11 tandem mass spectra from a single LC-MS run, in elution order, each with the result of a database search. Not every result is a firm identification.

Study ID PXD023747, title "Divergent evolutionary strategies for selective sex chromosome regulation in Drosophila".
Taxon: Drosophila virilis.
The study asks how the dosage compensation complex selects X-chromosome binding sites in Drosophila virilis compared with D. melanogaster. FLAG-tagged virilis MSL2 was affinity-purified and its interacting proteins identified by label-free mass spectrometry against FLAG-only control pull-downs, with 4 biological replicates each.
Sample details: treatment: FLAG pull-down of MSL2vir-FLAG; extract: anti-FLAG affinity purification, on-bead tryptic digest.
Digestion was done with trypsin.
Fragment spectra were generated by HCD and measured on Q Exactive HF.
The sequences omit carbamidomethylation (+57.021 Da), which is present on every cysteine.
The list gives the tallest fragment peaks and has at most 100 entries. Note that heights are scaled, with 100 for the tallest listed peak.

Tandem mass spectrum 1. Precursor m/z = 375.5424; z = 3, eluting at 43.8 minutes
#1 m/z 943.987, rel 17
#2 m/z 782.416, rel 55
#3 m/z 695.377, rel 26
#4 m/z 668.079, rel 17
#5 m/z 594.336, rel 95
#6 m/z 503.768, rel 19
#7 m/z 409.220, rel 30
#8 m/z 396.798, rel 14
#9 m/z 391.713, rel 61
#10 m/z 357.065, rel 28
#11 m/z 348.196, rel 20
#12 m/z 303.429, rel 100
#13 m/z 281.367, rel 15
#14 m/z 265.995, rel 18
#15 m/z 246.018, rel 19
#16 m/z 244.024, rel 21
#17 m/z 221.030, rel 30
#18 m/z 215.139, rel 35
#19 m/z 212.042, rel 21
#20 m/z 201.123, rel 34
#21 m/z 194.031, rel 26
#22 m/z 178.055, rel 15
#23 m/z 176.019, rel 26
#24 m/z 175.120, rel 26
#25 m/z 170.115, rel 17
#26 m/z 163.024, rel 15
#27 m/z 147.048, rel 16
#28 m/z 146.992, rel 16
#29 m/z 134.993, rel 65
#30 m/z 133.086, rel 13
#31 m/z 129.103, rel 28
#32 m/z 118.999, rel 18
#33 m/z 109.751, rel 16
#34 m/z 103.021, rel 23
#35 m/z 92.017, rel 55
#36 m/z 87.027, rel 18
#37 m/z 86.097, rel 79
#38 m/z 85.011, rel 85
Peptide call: VELSTGKYAR at M+1
Probability: 0.99
Elemental formula: C49H82N14O16 | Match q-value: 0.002 | Protein's organism: Drosophila virilis | Residues the ladder does not order: V1-L3, G6-K7, Y8-A9
Annotation:
  86.097 immonium L/I
  175.120 y1
  201.123 a2
  348.196 y6++
  391.713 y7++
  409.220 y3
  503.768 y9-H2O++
  594.336 y5
  782.416 y7

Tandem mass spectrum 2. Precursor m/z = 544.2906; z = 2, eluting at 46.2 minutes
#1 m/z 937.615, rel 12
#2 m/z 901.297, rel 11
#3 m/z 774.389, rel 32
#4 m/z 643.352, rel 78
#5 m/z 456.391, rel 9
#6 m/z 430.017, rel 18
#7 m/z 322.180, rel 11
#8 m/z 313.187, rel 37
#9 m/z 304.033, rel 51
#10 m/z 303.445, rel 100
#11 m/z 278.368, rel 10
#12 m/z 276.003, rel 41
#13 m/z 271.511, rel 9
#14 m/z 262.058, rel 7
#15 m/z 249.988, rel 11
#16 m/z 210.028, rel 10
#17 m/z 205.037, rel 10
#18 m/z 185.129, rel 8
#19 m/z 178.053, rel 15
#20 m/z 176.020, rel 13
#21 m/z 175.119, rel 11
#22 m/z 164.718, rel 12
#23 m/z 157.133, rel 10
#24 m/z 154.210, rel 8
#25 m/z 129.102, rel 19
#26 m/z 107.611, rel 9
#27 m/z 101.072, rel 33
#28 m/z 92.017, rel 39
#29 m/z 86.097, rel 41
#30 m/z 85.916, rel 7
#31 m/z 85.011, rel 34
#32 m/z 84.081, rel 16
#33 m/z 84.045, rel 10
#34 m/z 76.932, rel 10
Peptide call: LAQMPVNGTR at M+1
Probability: 0.65
Other contenders: something else, 0.35
Annotation:
  84.045 immonium Q-NH3
  86.097 immonium L/I
  101.072 immonium Q
  157.133 a2
  175.119 y1
  185.129 b2
  313.187 b3
  322.180 y6++
  643.352 y6
  774.389 y7

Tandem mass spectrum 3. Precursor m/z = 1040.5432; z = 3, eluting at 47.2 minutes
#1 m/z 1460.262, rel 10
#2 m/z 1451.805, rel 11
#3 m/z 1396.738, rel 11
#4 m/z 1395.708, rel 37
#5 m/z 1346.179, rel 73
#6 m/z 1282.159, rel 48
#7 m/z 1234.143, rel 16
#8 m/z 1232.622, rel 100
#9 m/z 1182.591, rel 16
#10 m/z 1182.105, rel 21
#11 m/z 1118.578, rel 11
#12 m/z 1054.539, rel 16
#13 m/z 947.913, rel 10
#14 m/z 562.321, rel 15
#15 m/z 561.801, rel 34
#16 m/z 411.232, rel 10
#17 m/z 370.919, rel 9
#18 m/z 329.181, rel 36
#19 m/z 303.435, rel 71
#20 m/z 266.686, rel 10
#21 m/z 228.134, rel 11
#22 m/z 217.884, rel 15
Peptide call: TVQVQVTQQQAQQQQTTAPAAQQAPQRR at M+1
Probability: 0.60
Other contenders: something else, 0.40
Annotation:
  228.134 int. VQ
  329.181 b3
  411.232 b4-NH3
  561.801 y10++
  1182.105 y21++
  1232.622 y22++
  1282.159 y23++
  1346.179 y24++
  1395.708 y25++

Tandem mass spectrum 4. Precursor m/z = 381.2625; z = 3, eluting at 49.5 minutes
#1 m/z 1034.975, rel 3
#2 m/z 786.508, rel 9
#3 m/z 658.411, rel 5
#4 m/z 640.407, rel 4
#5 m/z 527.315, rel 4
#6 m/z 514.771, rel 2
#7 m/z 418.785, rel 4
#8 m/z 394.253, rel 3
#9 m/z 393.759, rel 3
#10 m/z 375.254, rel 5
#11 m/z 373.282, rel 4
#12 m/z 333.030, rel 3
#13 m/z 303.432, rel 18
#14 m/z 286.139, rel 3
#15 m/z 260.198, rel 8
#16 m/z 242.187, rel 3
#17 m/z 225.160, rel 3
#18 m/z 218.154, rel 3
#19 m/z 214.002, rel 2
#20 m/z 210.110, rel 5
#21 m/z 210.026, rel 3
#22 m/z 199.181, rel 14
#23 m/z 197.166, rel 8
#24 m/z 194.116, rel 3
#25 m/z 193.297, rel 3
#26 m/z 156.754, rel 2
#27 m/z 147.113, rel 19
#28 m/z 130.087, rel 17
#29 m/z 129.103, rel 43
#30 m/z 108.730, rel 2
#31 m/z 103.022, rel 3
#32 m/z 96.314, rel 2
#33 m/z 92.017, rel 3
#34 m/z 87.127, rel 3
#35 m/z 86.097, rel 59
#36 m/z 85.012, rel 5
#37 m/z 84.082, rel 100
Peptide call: KLIKDGLIIK at M+1
Probability: 0.99
Elemental formula: C54H101N13O13 | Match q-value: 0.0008 | Protein's organism: Drosophila virilis | Residues the ladder does not order: K1-L2, D5-L7
Annotation:
  84.082 immonium K-NH3
  86.097 immonium L/I
  129.103 y1-H2O
  130.087 y1-NH3
  147.113 y1
  225.160 b2-NH3
  242.187 b2
  260.198 y2
  286.139 int. DGL
  373.282 y3
  375.254 p-NH3+++
  393.759 y7++
  640.407 y6-H2O
  658.411 y6
  786.508 y7

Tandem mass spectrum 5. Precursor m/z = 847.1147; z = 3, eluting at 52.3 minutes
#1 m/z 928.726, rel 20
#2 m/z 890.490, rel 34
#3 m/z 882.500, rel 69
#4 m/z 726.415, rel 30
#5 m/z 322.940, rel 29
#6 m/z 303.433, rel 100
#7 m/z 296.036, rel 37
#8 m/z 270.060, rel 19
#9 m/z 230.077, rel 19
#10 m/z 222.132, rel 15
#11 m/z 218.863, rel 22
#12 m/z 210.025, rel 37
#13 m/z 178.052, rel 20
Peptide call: DNSNNTLIQSPSEKKPETPVALR at M+1
Probability: 0.60
Other contenders: something else, 0.40
Annotation:
  230.077 b2
  726.415 y13++
  882.500 y8
  890.490 y16++

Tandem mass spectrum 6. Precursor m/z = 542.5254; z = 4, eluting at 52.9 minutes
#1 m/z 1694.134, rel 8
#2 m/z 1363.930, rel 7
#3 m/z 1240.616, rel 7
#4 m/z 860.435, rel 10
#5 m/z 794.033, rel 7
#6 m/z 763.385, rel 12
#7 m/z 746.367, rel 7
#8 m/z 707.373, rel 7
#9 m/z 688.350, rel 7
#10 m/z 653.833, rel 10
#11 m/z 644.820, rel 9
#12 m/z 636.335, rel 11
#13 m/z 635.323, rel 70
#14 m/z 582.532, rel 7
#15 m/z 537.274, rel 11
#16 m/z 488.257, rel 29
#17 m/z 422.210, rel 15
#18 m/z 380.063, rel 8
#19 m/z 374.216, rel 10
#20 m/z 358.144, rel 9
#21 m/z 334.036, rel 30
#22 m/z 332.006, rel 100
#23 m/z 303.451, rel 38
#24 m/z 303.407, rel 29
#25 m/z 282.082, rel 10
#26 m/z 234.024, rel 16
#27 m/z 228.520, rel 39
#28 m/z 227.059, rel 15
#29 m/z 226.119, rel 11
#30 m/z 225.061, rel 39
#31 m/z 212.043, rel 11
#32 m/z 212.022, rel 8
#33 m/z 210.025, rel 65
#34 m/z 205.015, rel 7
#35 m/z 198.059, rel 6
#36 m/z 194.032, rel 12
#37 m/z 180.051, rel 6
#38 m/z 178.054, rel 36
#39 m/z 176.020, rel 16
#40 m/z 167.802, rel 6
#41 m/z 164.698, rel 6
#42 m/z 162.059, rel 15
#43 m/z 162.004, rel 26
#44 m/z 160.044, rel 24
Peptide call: KRIEPMESTFSPQFNAQR at M+1
Probability: 0.90
Elemental formula: C94H148N28O29S | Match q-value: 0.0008 | Protein's organism: Drosophila virilis | Residues the ladder does not order: K1-S11, A16-R18
Annotation:
  358.144 int. EPM
  374.216 y3
  422.210 y7-NH3++
  488.257 y4
  635.323 y5
  644.820 b11-H2O++
  653.833 b11++
  746.367 y6-NH3
  763.385 y6
  860.435 y7

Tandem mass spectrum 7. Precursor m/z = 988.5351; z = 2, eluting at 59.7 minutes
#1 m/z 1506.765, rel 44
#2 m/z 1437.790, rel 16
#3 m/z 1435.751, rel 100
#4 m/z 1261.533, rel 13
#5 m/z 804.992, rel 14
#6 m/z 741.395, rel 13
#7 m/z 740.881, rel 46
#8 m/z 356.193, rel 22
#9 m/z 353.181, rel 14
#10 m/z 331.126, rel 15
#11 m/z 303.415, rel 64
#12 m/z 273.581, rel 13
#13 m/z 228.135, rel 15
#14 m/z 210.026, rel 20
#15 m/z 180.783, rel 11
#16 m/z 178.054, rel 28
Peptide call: VQQIAPGIVQHIEQVCR at M+1
Probability: 0.90
Elemental formula: C85H143N27O25S | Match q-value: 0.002 | Protein's organism: Drosophila virilis | Residues the ladder does not order: V1-Q2, P6-R17
Annotation:
  228.135 b2
  356.193 b3
  1435.751 y12
  1506.765 y13

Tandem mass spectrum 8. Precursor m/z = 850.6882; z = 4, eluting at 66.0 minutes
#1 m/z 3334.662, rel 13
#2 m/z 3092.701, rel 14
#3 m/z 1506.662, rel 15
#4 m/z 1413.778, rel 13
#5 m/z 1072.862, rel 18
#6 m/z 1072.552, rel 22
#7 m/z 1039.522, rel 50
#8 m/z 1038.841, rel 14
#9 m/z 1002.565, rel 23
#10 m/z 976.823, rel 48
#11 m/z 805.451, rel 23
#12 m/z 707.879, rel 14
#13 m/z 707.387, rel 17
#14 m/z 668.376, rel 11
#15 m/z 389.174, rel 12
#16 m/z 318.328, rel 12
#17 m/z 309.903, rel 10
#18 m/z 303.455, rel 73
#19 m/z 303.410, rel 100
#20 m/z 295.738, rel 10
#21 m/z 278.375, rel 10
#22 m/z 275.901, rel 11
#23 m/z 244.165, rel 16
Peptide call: ALVWSLAEERCTGEWPVGPEKPLNIAYSPK at M+2
Probability: 0.60
Other contenders: something else, 0.40
Annotation:
  244.165 y2
  707.387 y13++
  805.451 y15++
  976.823 y26+++
  1002.565 y9
  1038.841 y27+++
  1413.778 y13

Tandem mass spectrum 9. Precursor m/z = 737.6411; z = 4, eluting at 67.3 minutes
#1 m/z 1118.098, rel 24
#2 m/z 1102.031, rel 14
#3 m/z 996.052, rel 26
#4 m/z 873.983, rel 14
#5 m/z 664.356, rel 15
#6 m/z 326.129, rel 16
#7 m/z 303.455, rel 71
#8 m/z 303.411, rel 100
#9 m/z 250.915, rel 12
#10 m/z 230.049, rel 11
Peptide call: GHMVSSIPFPFKSLADYEASIRAPIGR at M+1
Probability: 0.60
Other contenders: something else, 0.40
Annotation:
  326.129 b3
  664.356 y18+++
  873.983 y16++
  996.052 y18++
  1118.098 y20++

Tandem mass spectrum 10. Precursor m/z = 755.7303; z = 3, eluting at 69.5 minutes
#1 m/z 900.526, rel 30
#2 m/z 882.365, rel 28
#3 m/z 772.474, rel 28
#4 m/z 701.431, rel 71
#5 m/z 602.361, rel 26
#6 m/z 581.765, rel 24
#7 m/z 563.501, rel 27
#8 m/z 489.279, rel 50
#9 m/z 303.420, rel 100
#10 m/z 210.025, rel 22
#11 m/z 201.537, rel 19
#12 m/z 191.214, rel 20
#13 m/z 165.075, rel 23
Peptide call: DGADVHTDAPISLAQAVLGGTVR at M+2
Probability: 0.90
Elemental formula: C96H159N29O34 | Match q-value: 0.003 | Residues the ladder does not order: D1-A9, P10-A14, G19-R23
Annotation:
  489.279 y5
  602.361 y6
  701.431 y7
  772.474 y8
  882.365 b9
  900.526 y9

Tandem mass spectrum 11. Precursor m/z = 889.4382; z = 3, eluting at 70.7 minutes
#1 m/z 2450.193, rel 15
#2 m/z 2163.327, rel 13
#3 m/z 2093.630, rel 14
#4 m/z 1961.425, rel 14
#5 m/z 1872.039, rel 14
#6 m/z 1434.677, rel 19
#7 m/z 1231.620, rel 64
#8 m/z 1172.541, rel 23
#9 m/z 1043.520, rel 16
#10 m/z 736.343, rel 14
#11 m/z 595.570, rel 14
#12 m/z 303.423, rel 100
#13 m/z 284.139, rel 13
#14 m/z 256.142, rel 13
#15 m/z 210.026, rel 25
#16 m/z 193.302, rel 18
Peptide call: RIDIDTVDDEYVPWVIFNENGR at M+1
Probability: 0.60
Other contenders: something else, 0.40
Annotation:
  736.343 y6
  1043.520 b9
  1172.541 b10
  1231.620 y10
  1434.677 b12